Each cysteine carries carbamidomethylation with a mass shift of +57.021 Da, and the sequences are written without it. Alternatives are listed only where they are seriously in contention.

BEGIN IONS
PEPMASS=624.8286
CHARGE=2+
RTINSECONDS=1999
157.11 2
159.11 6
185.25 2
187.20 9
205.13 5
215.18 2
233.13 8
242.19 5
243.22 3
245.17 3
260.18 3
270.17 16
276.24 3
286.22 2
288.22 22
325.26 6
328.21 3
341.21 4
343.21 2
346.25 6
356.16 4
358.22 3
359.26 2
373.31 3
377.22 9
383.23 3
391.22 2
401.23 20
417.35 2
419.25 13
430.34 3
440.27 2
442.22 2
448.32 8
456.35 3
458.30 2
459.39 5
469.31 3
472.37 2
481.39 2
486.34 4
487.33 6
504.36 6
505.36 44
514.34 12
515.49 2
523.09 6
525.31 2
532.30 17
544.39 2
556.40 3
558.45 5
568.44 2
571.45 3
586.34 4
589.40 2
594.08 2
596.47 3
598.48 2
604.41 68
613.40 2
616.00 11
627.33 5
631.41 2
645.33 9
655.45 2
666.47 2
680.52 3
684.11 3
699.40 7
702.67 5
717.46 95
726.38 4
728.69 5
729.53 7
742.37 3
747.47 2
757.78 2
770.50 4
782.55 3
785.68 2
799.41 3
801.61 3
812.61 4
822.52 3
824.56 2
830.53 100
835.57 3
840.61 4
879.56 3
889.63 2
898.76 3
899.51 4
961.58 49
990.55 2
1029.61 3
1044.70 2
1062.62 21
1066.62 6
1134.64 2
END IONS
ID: DATMLIVGATEK (confidence 99%)
Modifications: none
Elemental formula: C53H93N13O19S
Monoisotopic mass: 1247.6431 Da
Precursor error: -0.4 ppm
Explained intensity: 71%
Bond coverage: 9 of 11
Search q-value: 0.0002
Assigned peaks:
  159.11 a2
  187.20 b2
  260.18 a3
  270.17 b3-H2O
  276.24 y2
  288.22 b3
  377.22 y3
  391.22 a4
  401.23 b4-H2O
  419.25 b4
  448.32 y4
  487.33 y5-H2O
  504.36 a5
  505.36 y5
  514.34 b5-H2O
  515.49 b5-H2O+i
  532.30 b5
  586.34 y6-H2O
  604.41 y6
  616.00 prec-H2O^2
  627.33 b6-H2O
  645.33 b6
  717.46 y7
  812.61 y8-H2O
  830.53 y8
  961.58 y9
  1044.70 y10-H2O
  1062.62 y10

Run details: The protein sample was treated with trypsin for digestion. The spectra were recorded on Orbitrap Fusion Lumos. The fragment scans are low resolution (about ±0.5 m/z).